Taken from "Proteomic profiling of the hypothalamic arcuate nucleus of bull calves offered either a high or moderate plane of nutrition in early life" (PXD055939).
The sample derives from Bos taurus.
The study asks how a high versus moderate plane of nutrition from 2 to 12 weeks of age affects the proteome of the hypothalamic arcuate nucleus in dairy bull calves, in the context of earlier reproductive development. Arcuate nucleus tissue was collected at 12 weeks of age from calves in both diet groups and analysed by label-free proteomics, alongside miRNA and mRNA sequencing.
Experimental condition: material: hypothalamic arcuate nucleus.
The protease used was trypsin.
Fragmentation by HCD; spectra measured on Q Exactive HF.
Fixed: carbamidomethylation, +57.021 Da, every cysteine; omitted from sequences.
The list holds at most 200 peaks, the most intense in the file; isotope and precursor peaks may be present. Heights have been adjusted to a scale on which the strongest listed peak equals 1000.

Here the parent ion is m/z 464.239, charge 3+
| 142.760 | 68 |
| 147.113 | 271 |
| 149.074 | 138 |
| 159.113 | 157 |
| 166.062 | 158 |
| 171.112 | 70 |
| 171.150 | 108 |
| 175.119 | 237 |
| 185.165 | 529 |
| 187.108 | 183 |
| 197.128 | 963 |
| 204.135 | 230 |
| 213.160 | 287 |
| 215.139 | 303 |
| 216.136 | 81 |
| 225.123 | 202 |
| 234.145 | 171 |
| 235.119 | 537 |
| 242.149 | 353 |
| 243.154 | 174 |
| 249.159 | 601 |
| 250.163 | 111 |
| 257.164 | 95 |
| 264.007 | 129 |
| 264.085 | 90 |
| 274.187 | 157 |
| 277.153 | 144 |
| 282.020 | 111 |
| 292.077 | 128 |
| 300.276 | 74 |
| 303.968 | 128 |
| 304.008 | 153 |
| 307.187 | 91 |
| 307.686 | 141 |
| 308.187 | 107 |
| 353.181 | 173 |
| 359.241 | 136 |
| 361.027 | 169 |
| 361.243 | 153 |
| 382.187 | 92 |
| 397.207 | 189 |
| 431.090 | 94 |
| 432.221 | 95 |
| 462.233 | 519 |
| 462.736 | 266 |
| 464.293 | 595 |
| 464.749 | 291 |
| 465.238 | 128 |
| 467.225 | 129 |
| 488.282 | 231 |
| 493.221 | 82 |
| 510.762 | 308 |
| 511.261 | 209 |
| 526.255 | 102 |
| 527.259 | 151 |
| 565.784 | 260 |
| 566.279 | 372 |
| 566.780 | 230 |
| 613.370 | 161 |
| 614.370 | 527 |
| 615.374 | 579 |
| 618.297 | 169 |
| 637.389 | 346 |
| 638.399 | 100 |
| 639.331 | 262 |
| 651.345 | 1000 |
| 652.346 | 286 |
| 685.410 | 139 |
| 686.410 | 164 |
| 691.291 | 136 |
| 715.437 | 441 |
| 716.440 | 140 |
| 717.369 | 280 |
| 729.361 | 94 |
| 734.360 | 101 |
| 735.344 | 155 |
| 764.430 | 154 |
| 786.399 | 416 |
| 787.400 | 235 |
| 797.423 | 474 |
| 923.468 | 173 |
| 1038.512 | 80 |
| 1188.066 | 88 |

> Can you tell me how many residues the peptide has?
Residues: 11.

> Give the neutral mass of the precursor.
The value is 1389.695 Da, the product of (m/z − 1.00728) and 3.

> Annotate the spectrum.
147.113  y1
215.139  a2
216.136  y2-H2O
225.123  b2-H2O
234.145  y2
353.181  b3-H2O
382.187  internal PHF
397.207  y3
462.233  y7 2+
462.736  y7 2+ 13C
510.762  y8 2+
511.261  y8 2+ 13C
526.255  y4
527.259  internal HFLE
565.784  y9-H2O 2+
566.279  y9-NH3 2+
566.780  y9-NH3 2+ 13C
639.331  y5
734.360  b6-H2O
735.344  b6-NH3
786.399  y6
787.400  y6 13C
923.468  y7

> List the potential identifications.
#1 EIQPHFLEYSK, 0.99

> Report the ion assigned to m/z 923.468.
m/z 923.468 is due to y7, that is, the last 7 residues (HFLEYSK), charge 1+.